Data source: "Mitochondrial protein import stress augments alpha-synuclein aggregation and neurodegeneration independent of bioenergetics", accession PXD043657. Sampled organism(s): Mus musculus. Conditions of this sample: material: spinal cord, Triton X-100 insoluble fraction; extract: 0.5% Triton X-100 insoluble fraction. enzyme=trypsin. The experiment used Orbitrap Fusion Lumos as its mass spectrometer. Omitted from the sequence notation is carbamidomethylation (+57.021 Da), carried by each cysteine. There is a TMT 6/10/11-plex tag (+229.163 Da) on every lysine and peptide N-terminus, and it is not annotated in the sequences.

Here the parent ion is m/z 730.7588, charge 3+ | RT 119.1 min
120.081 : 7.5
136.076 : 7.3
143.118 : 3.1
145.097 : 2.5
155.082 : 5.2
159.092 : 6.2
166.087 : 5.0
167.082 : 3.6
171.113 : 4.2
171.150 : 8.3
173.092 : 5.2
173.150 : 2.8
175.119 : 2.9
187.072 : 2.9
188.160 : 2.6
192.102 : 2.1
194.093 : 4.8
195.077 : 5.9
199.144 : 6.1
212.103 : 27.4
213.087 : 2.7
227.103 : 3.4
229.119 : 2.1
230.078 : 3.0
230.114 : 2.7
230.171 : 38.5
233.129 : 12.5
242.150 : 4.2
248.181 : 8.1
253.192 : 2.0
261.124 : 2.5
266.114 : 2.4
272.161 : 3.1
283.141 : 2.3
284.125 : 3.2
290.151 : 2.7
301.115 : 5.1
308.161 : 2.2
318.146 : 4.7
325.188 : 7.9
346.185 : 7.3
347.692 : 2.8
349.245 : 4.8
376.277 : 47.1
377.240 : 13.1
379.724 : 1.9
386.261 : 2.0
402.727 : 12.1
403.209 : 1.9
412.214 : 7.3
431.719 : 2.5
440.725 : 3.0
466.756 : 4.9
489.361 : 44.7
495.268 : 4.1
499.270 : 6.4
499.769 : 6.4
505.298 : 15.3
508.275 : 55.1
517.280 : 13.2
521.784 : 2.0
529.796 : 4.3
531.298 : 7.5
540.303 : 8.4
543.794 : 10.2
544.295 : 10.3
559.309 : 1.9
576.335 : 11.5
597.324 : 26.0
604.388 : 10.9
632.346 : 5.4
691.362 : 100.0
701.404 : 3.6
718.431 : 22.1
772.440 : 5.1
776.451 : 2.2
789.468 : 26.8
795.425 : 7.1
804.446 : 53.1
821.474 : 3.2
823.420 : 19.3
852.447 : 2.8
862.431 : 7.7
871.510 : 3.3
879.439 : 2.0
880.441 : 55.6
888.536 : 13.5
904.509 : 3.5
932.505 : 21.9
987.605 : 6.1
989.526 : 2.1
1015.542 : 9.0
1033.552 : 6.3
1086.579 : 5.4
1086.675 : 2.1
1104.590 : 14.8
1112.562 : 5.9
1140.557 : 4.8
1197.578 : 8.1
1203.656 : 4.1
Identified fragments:
y1 +K 376.277
y2 +I 489.361
y3 +D 604.388
y4 +N 718.431
y5 +A 789.468
y6 +V 888.536
y7 +V 987.605
y8 +V 1086.675
b1 +F 377.240
b2 +Q 505.298
b3 +A 576.335
b4 +D 691.362
b5 +L 804.446
b6 +Q 932.505
b7 +T 1033.552
b8 +A 1104.590
b9 +V 1203.656
y4-NH3 701.404
y5-NH3 772.440
y6-NH3 871.510
b3-NH3 559.309
b7-H2O 1015.542
b8-H2O 1086.579
a1 349.245
a5 776.451
a6 904.509
AV-CO internal 143.118
TA-CO internal 145.097
TA-H2O internal 155.082
AV internal 171.113
VV-CO internal 171.150
TA internal 173.092
AD internal 187.072
VV internal 199.144
QT-H2O internal 212.103
DL internal 229.119
ND internal 230.078
QT internal 230.114
LQ internal 242.150
TAV internal 272.161
AND internal 301.115
Imm-F 120.081
cleaved tag 230.171
Match: FQADLQTAVVVANDIK [confident]
Modifications: only the fixed ones
Monoisotopic mass: 2189.2462 Da
Bond coverage: 15 of 15
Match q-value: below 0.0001
Source protein: Cytospin-B (Specc1, Q5SXY1)
Taxon: Mus musculus
Neutral mass: 2189.255 Da